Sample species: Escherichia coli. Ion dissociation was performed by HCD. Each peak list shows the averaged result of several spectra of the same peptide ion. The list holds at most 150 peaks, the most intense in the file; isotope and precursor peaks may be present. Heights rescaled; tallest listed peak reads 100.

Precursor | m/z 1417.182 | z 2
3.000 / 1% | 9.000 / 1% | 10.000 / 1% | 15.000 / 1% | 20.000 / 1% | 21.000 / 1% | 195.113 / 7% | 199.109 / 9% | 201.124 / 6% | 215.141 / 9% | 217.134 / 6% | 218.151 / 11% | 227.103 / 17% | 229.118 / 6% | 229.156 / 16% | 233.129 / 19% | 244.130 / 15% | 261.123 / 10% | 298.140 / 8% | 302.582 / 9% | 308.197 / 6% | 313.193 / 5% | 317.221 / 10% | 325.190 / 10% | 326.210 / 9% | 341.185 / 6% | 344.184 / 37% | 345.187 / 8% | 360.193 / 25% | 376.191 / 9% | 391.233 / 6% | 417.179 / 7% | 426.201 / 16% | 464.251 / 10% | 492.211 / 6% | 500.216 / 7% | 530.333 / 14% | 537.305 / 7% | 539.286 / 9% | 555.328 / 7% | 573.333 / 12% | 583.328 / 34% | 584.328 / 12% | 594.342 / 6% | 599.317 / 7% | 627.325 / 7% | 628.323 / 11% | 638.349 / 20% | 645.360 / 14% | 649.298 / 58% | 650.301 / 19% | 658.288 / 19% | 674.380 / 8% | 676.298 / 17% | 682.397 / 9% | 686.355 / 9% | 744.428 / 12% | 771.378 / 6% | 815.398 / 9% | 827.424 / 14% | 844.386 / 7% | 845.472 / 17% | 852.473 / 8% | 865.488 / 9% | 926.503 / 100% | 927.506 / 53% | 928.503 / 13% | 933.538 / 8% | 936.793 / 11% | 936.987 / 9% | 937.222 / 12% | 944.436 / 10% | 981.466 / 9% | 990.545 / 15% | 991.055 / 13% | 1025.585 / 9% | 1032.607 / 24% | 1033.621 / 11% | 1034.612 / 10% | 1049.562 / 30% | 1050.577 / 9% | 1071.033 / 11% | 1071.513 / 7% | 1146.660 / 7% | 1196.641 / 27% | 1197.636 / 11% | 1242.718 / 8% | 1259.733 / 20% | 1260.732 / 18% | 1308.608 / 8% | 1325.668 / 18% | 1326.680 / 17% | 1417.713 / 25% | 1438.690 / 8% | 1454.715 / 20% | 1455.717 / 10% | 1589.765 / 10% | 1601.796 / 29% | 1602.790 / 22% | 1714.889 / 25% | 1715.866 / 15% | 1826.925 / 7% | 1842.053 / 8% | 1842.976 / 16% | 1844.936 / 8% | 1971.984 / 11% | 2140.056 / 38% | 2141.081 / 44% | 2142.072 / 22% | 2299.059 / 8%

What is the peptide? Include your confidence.
TTFGESAPAEQLFEEFGFTVDNVVAK
Conf.: 0.99

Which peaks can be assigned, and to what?
201.124 y2-NH3; 218.151 y2; 298.140 int PAE; 313.193 int NVV; 317.221 y3; 426.201 int PAEQ; 530.333 y5; 539.286 int PAEQL; 645.360 y6; 676.298 b7-H2O; 686.355 int PAEQLF; 744.428 y7; 844.386 b9-H2O; 845.472 y8; 1049.562 y10; 1050.577 y10+i; 1196.641 y11; 1197.636 y11+i; 1325.668 y12; 1326.680 y12+i; 1454.715 y13; 1455.717 y13+i; 1601.796 y14; 1602.790 y14+i; 1714.889 y15; 1715.866 y15+i; 1971.984 y17; 2140.056 y19; 2141.081 y19+i; 2142.072 y19+2i

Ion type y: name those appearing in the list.
y2, y3, y5, y6, y7, y8, y10, y11, y12, y13, y14, y15, y17 and y19.

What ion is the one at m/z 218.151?
The peak at m/z 218.151 comes from y2, that is, the last 2 residues (AK), charge 1+.